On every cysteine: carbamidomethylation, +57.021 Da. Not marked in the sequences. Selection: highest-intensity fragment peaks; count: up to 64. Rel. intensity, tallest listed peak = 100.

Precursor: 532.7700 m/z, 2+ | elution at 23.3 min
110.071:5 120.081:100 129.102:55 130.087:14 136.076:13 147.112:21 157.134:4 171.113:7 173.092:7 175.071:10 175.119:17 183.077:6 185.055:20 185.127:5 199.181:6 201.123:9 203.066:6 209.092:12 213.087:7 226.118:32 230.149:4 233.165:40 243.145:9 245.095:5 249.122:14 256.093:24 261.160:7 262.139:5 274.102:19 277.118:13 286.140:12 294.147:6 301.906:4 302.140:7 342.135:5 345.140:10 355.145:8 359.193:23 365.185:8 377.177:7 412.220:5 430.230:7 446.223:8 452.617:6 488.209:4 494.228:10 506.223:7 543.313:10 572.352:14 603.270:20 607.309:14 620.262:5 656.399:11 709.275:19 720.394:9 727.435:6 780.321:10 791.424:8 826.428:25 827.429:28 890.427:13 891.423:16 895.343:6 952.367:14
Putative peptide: DSAALIEAM(+15.99)K
P(correct): 0.99
Calculated monoisotopic mass: 1063.5220 Da; Precursor error: +3.3 ppm; Backbone bonds with an ion: 8 of 9; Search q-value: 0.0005; Observed mass: 1063.525 Da; Order taken from the database: D1-S2
Identified fragments:
mz,ion
129.102,y_1-H2O+
130.087,y_1-NH3+
147.112,y_1+
175.071,a_2+
185.055,b_2-H2O+
203.066,b_2+
230.149,y_2-CH4SO+
256.093,b_3-H2O+
274.102,b_3+
277.118,y_2-NH3+
294.147,y_2+
345.140,b_4+
365.185,y_3+
430.230,y_4-CH4SO+
494.228,y_4+
543.313,y_5-CH4SO+
607.309,y_5+
656.399,y_6-CH4SO+
720.394,y_6+
727.435,y_7-CH4SO+
791.424,y_7+

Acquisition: Proteins were digested with trypsin. The instrument in this experiment was Q Exactive; ions were fragmented by HCD.